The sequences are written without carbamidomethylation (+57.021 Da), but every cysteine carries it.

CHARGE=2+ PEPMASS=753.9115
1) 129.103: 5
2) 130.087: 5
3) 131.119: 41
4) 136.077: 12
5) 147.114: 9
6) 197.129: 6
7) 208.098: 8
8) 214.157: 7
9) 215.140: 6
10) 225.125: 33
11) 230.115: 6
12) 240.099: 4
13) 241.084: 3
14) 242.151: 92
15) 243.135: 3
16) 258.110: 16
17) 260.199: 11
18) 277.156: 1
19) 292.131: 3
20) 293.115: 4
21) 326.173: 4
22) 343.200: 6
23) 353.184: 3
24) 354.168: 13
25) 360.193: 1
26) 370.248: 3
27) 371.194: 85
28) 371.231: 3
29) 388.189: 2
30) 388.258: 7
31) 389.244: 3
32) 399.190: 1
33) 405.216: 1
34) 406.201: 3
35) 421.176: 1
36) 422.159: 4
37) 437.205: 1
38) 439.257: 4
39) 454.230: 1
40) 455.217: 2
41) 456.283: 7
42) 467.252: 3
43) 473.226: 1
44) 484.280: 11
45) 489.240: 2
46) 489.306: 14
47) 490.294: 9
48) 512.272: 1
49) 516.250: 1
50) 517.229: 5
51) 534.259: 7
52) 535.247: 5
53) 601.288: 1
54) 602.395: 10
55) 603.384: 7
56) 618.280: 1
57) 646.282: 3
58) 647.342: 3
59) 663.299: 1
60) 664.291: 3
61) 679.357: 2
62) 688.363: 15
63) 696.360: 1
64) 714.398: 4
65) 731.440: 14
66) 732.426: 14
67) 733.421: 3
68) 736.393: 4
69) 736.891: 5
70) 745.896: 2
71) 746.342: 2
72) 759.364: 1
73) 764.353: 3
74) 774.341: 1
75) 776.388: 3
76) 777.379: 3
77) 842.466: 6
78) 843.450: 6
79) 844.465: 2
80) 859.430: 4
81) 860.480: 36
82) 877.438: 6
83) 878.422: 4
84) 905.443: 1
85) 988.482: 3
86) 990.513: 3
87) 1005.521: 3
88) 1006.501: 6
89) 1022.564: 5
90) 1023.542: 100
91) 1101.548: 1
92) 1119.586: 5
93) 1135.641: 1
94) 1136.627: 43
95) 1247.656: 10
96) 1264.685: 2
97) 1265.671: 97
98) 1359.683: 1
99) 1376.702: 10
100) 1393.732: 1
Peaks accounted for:
m/z 147.114: y1
m/z 260.199: y2
m/z 388.258: y3
m/z 489.306: y4
m/z 602.395: y5
m/z 731.440: y6
m/z 860.480: y7
m/z 1023.542: y8
m/z 512.272: y8++
m/z 1136.627: y9
m/z 1265.671: y10
m/z 1393.732: y11
m/z 242.151: b2
m/z 371.194: b3
m/z 484.280: b4
m/z 647.342: b5
m/z 776.388: b6
m/z 129.103: y1-H2O
m/z 130.087: y1-NH3
m/z 370.248: y3-H2O
m/z 371.231: y3-NH3
m/z 842.466: y7-H2O
m/z 843.450: y7-NH3
m/z 1247.656: y10-H2O
m/z 1376.702: y11-NH3
m/z 688.363: y11-H2O++
m/z 225.125: b2-NH3
m/z 353.184: b3-H2O
m/z 354.168: b3-NH3
m/z 467.252: b4-NH3
m/z 759.364: b6-NH3
m/z 1101.548: b9-H2O
m/z 214.157: a2
m/z 343.200: a3
m/z 456.283: a4
m/z 197.129: int. LT-H2O
m/z 215.140: int. LT
m/z 230.115: int. TQ
m/z 240.099: int. QE-H2O
m/z 243.135: int. EI
m/z 258.110: int. QE
m/z 277.156: int. IY
m/z 293.115: int. YQ[Deamidated]
m/z 388.189: int. EIY-H2O
m/z 406.201: int. EIY
m/z 422.159: int. YQ[Deamidated]E
m/z 473.226: int. Q[Deamidated]ELT
m/z 534.259: int. QEIY
m/z 535.247: int. EIYQ[Deamidated]
m/z 136.077: imm(Y)
Sequence: LQEIYQ[Deamidated]ELTQLK
Confidence: secure
PTMs: deamidation on Q6; Chemical formula: C68H111N15O23; Precursor error: +7.1 ppm; Explained intensity: 79%; Bonds covered: 11 of 11; Neutral mass: 1505.808 Da

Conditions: Source species: Homo sapiens. Proteins were digested with trypsin. Spectra were acquired by HCD fragmentation.